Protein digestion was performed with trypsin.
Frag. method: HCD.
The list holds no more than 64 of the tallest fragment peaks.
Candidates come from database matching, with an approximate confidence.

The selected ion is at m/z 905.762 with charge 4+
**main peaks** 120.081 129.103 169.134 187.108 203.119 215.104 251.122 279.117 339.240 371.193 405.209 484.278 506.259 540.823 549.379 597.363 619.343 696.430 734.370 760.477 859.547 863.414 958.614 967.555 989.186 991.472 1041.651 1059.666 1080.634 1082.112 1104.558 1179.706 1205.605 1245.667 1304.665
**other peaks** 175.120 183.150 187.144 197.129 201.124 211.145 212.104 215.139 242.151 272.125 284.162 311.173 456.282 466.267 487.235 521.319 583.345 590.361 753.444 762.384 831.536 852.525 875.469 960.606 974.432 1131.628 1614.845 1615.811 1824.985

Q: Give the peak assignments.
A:
mz,ion
175.120,y1 +R
405.209,y3 +TE
506.259,y4 +T
619.343,y5 +I
734.370,y6 +D
863.414,y7 +Q(deam)
991.472,y8 +Q
1104.558,y9 +L
1205.605,y10 +T
1304.665,y11 +V
1614.845,y14 +PNV
1824.985,y16 +PL
1082.112,y19 2+ +PIK
1131.628,y20 2+ +V
279.117,b2 +FM
762.384,b7
875.469,b8 +I
1245.667,b12
974.432,y8-NH3
487.235,y8-H2O 2+
251.122,a2
169.134,int PV-CO
183.150,int PI-CO
187.108,int VS
187.144,int TL-CO
197.129,int PV
201.124,int SL
211.145,int PI
212.104,int PN
215.104,int VD
215.139,int TL
242.151,int LQ
272.125,int GVD
284.162,int PVS
311.173,int PNV
339.240,int PIK
371.193,int LQQ(deam)
484.278,int PVSSL
549.379,int PIKPL
597.363,int PVSSLI
120.081,imm. F

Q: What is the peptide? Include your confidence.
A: FMPVSSLIVGVDLVPIKPLPNVVTLQQ(deam)DITTER 98%

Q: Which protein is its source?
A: pre-rRNA 2'-O-ribose RNA methyltransferase FTSJ3 (FTSJ3, Q8IY81), residues 65 to 97.

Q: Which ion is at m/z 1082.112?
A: You are looking at y19 2+ at m/z 1082.112, which corresponds to the last 19 residues (PIKPLPNVVTLQQDITTER), charge 2+.